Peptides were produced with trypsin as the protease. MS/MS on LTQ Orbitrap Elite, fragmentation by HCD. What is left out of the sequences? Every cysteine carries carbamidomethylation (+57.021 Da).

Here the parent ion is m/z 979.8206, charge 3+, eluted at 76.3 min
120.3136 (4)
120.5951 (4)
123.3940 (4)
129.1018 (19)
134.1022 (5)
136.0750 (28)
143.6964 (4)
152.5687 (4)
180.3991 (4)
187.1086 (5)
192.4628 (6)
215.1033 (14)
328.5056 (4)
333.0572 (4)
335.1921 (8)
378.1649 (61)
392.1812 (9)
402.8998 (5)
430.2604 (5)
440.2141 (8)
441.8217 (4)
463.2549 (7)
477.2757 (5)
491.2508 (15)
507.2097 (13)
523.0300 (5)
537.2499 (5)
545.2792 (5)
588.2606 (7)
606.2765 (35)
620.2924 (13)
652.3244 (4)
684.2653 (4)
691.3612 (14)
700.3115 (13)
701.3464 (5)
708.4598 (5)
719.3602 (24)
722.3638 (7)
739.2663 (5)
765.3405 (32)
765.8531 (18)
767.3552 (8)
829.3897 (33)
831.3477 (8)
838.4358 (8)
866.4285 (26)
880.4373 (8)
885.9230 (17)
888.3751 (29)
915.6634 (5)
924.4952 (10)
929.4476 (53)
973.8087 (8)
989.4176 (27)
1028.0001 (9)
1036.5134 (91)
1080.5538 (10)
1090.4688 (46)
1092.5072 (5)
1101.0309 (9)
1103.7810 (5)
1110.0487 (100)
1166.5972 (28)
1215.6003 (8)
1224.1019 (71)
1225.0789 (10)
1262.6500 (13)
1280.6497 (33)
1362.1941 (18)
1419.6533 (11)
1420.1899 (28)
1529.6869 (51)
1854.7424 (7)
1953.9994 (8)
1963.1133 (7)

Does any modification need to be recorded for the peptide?
No, none to report.

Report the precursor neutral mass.
In daltons, 2936.440, from (m/z − 1.00728) × 3.

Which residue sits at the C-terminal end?
Lysine, K.

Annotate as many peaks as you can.
335.1921 (y3), 537.2499 (y5), 700.3115 (y6), 831.3477 (y7), 888.3751 (y8), 989.4176 (y9), 1090.4688 (y10), 1529.6869 (y14), 765.3405 (y14++), 829.3897 (y15++), 885.9230 (y16++), 929.4476 (y17++), 1036.5134 (y19++), 1110.0487 (y20++), 1166.5972 (y21++), 1224.1019 (y22++), 1280.6497 (y23++), 1362.1941 (y24++), 215.1033 (b2), 378.1649 (b3), 491.2508 (b4), 606.2765 (b5), 719.3602 (b6), 866.4285 (b7), 1080.5538 (b9), 924.4952 (b16++), 129.1018 (y1-H2O), 1028.0001 (y19-NH3++), 1101.0309 (y20-H2O++), 1215.6003 (y22-NH3++), 588.2606 (b5-H2O), 701.3464 (b6-H2O), 1262.6500 (b11-H2O), 187.1086 (a2), 463.2549 (a4), 691.3612 (a6), 838.4358 (a7), 973.8087 (parent-H2O+++), 392.1812 (internal DYL), 440.2141 (internal PENV), 507.2097 (internal DYLD), 136.0750 (imm Y)

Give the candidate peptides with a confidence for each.
VDYLDLFLTSLKPENVTTGMYSDTSK, 99%

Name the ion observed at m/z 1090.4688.
Identity of m/z 1090.4688: y10 - the last 10 residues (TTGMYSDTSK), charge 1+.

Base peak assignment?
m/z 1110.0487 corresponds to y20++, i.e. the last 20 residues (FLTSLKPENVTTGMYSDTSK), charge 2+.

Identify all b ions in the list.
b2, b3, b4, b5, b6, b7, b9 and b16.

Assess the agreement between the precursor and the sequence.
Expected m/z 979.8194; deviation +1.2 ppm.